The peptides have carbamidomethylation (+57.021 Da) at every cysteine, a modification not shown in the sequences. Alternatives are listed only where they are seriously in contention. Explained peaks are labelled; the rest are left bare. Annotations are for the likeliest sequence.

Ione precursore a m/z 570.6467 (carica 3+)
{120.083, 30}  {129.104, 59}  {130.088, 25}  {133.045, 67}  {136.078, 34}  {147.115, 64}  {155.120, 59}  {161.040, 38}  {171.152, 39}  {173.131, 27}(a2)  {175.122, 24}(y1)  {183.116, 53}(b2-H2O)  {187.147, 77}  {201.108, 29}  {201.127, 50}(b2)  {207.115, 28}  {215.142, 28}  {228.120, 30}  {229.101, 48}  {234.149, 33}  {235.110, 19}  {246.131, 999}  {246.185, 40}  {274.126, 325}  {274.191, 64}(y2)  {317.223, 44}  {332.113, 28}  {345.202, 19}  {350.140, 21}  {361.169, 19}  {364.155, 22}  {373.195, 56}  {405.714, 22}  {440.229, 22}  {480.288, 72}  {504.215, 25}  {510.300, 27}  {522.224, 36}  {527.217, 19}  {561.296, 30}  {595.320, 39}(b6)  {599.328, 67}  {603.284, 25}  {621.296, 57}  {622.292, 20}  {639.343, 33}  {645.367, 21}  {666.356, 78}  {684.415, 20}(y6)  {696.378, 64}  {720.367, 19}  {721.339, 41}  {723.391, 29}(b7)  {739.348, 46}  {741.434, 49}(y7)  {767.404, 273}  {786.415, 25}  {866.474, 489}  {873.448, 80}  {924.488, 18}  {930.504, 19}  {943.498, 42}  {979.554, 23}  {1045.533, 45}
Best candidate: TVGHVTQVM(+15.99)GPVVDVR
Conf.: 0.90
Calculated monoisotopic mass: 1708.8930 Da | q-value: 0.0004 | Protein: ATP synthase subunit beta (atpD, A0A2X0QPK8) | Position in protein: 12-27 | Species: Brochothrix thermosphacta
Another precursor seems to contribute: CIVTADYAVK (2+, m/z 570.30): 147.115 [y1]; 246.185 [y2]; 274.126 [b2]; 317.223 [y3]; 373.195 [b3]; 480.288 [y4]; 666.356 [y6]; 767.404 [y7]; 866.474 [y8]

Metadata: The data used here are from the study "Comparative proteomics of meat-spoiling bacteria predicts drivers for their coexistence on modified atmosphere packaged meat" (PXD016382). Recorded for this sample: material: bacterial cells; medium: meat simulation medium; time: exponential growth phase. Digestion of the proteins employed trypsin. Instrument: Q Exactive HF-X, HCD.